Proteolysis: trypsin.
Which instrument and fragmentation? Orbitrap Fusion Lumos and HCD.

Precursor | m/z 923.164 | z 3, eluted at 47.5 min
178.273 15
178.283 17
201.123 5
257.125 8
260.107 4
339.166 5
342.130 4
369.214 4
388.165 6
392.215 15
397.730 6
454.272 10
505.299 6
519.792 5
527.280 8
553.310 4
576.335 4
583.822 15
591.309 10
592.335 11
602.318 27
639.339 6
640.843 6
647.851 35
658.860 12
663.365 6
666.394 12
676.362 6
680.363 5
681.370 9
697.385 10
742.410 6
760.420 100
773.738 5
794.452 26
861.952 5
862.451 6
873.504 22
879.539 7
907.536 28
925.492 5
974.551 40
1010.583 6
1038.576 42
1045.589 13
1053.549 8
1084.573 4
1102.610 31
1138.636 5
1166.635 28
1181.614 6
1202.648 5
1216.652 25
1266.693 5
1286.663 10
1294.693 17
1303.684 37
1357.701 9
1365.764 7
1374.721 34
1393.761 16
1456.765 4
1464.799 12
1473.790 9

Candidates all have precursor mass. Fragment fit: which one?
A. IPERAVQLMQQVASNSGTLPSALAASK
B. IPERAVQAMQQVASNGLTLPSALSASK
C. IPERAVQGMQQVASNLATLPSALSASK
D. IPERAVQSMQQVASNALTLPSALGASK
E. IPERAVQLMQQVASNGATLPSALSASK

It's E: IPERAVQLMQQVASNGATLPSALSASK. Matched ions (b and y): 19 for A, 11 for B, 12 for C, 3 for D and 28 for E.

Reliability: near certain, 99%
Assigned peaks:
y8+: 760.420
b9+: 1038.576
y10+: 974.551
y14+: 1303.684
b11++: 647.851
y15+: 1374.721
y12+: 1102.610
b8+: 907.536
b10+: 1166.635
b7+: 794.452
y13+: 1216.652
y9+: 873.504
b11+: 1294.693
b12+: 1393.761
y4+: 392.215
b10++: 583.822
y11+: 1045.589
b6+: 666.394
b13+: 1464.799
b12++: 697.385
b8++: 454.272
y14-NH3+: 1286.663
y15-NH3+: 1357.701
int. PERAVQ: 681.370
y16+: 1473.790
int. PSALSA: 527.280
int. QQ: 257.125
a12+: 1365.764
a8+: 879.539
int. MQQ: 388.165
y5+: 505.299
y8-H2O+: 742.410
b11-NH3++: 639.339
b16++ iso1: 862.451
a9+: 1010.583
b7++: 397.730
y7+: 663.365
a11+: 1266.693
b9++: 519.792
b16++: 861.952
a10+: 1138.636
int. LS: 201.123
int. MQ: 260.107
int. LPSA: 369.214
int. PERAV: 553.310
y6+: 576.335
y16-NH3+: 1456.765